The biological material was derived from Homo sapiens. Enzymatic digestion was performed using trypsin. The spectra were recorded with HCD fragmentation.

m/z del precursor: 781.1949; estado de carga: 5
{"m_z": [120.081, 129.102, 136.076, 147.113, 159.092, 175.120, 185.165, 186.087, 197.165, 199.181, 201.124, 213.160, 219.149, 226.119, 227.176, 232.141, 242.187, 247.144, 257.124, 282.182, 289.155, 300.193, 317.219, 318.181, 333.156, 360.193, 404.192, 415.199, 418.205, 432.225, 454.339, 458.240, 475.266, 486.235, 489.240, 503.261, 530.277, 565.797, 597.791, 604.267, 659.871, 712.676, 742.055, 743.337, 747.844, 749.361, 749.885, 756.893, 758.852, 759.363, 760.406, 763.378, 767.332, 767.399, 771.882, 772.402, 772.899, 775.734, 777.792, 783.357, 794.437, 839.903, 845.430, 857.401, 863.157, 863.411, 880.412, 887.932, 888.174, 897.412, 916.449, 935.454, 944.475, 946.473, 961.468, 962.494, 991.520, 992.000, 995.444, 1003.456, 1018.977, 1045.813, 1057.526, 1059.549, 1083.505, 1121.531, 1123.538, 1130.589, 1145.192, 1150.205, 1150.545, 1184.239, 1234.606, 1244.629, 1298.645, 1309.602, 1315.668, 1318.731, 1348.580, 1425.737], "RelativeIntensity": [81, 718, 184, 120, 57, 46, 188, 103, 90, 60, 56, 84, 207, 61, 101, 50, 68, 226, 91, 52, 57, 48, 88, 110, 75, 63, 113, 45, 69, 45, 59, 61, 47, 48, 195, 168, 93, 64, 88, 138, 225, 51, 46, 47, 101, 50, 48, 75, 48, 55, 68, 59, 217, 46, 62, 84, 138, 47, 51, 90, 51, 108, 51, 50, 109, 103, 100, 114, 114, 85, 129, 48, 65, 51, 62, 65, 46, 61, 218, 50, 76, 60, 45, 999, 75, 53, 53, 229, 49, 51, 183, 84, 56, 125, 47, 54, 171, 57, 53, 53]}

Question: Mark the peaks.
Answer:
y1+	175.120
y2+	232.141
y4+	418.205
y5+	489.240
y6+	604.267
y7+	767.332
y8+	880.412
y9+	995.444
y10+	1123.538
y11++	597.791
y12+	1309.602
y14++	747.844
y15++	783.357
y16++	839.903
y17++	897.412
y18++	961.468
y19++	1018.977
y20+++	712.676
y29+++	1045.813
y30+++	1083.505
y32+++	1150.205
b2+	242.187
b4+	454.339
b20+++	742.055
prec-NH3^5	777.792
int. AGQ	257.124
int. LVS-H2O	282.182
int. LVS	300.193
Y immonium	136.076
y32+++ 13C	1150.545

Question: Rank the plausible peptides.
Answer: KILVSLLQANRNEGDDVDKDLAGQDAKDLYDAGEGR
Probability correct: 0.99

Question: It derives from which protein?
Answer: Annexin A13 (ANXA13, P27216), residues 150 to 185.